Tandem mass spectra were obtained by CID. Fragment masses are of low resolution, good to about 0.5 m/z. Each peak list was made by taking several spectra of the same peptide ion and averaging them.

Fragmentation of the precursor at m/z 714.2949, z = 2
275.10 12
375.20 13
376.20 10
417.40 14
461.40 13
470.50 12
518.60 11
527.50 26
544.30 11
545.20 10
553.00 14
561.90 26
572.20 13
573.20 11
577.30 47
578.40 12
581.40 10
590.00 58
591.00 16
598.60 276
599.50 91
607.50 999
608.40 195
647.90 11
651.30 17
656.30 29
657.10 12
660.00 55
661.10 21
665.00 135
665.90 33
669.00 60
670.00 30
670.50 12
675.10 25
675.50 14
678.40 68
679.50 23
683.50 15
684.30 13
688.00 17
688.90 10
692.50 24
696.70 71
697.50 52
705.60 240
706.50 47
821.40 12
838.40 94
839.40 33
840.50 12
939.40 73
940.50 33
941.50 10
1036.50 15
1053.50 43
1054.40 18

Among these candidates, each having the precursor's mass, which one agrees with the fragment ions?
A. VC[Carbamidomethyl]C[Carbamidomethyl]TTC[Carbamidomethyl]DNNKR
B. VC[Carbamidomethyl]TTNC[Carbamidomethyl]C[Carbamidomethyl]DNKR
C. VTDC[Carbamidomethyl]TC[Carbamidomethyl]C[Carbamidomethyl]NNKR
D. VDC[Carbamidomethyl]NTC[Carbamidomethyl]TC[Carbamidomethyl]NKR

Choose D, VDC[Carbamidomethyl]NTC[Carbamidomethyl]TC[Carbamidomethyl]NKR. Matched b and y ion counts: 2 for A, 3 for B, 3 for C and 12 for D.

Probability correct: 99%
Fragment assignments:
* 527.50 = y8++
* 577.30 = y4
* 578.40 = y4 M+1
* 607.50 = y9++
* 665.00 = y10++
* 678.40 = y5
* 679.50 = y5 M+1
* 705.60 = precursor-H2O++
* 838.40 = y6
* 839.40 = y6 M+1
* 939.40 = y7
* 940.50 = y7 M+1
* 1053.50 = y8
* 1054.40 = y8 M+1